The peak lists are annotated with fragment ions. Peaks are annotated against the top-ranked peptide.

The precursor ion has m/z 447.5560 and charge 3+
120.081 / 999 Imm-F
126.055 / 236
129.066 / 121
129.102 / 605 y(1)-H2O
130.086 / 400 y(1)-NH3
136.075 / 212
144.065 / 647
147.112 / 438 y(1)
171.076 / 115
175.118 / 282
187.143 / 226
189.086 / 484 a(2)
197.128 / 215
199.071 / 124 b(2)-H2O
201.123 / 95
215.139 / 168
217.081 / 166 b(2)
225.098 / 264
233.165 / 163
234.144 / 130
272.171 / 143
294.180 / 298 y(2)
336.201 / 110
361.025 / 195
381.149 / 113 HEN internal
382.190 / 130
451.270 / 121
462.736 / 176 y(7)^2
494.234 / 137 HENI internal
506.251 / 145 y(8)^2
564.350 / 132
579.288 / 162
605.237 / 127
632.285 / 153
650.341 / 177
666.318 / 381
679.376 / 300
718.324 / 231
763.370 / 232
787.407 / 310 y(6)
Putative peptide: DTLSHHENIFK - 0.99
Chemical formula: C59H89N17O19; Theoretical neutral mass: 1339.6521 Da; Error: -4.4 ppm; Matched intensity: 45%; Cleavages seen: 6 of 10; Species: Mus musculus; Precursor neutral mass: 1339.646 Da; Stretches of unproven order: D1-T2, H6-I9

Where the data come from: The sample analysed here came from Mus musculus. Conditions of this sample: material: male germ cells; fraction: fraction 1. Enzyme used for proteolysis: trypsin. Fragmentation: HCD; instrument: Q Exactive HF.